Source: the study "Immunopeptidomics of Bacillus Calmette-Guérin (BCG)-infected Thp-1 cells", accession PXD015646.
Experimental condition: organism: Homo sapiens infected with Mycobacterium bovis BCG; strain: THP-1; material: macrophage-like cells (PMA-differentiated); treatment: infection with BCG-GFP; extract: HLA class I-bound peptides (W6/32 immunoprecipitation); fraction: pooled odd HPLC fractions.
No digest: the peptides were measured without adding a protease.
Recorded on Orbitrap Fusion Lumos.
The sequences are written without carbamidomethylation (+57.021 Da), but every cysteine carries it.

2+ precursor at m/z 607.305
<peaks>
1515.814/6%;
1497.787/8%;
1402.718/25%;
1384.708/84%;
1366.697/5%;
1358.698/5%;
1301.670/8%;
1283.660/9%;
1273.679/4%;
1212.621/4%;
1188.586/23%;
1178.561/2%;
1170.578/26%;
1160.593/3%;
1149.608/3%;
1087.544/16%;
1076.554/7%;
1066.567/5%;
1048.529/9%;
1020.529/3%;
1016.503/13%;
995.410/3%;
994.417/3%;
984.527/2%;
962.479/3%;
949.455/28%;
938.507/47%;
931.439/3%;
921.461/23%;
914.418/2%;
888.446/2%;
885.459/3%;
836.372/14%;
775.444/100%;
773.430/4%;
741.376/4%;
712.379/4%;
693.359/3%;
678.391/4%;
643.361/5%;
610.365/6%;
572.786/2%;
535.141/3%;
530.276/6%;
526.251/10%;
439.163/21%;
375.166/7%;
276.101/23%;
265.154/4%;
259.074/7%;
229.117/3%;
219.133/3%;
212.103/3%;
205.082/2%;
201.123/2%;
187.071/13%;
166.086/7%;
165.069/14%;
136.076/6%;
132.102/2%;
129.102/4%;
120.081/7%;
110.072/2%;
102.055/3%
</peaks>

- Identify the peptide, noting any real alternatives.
  M(ox)QYPGRSLVF
Confidence: 99%

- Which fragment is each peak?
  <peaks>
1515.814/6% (?);
1497.787/8% (?);
1402.718/25% (?);
1384.708/84% (?);
1366.697/5% (?);
1358.698/5% (?);
1301.670/8% (?);
1283.660/9% (?);
1273.679/4% (?);
1212.621/4% (?);
1188.586/23% (?);
1178.561/2% (?);
1170.578/26% (?);
1160.593/3% (?);
1149.608/3% (?);
1087.544/16% (?);
1076.554/7% (?);
1066.567/5% (y9);
1048.529/9% (b9);
1020.529/3% (a9);
1016.503/13% (?);
995.410/3% (?);
994.417/3% (?);
984.527/2% (b9-CH4SO);
962.479/3% (?);
949.455/28% (b8);
938.507/47% (y8);
931.439/3% (b8-H2O);
921.461/23% (a8);
914.418/2% (?);
888.446/2% (?);
885.459/3% (b8-CH4SO);
836.372/14% (b7);
775.444/100% (y7);
773.430/4% (?);
741.376/4% (?);
712.379/4% (?);
693.359/3% (?);
678.391/4% (y6);
643.361/5% (?);
610.365/6% (PGRSLV internal);
572.786/2% (?);
535.141/3% (?);
530.276/6% (?);
526.251/10% (?);
439.163/21% (b3);
375.166/7% (b3-CH4SO);
276.101/23% (b2);
265.154/4% (y2);
259.074/7% (b2-NH3);
229.117/3% (?);
219.133/3% (?);
212.103/3% (b2-CH4SO);
205.082/2% (?);
201.123/2% (SL internal);
187.071/13% (?);
166.086/7% (y1);
165.069/14% (?);
136.076/6% (imm Y);
132.102/2% (?);
129.102/4% (?);
120.081/7% (imm F);
110.072/2% (?);
102.055/3% (?)
</peaks>

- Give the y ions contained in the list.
  y1, y2, y6, y7, y8 and y9.

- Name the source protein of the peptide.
  ATP-dependent RNA helicase DDX24 (DDX24, Q9GZR7, Homo sapiens), residues 584 to 593.

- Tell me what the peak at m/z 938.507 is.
  At m/z 938.507 the ion is y8, which denotes the last 8 residues (YPGRSLVF), charge 1+.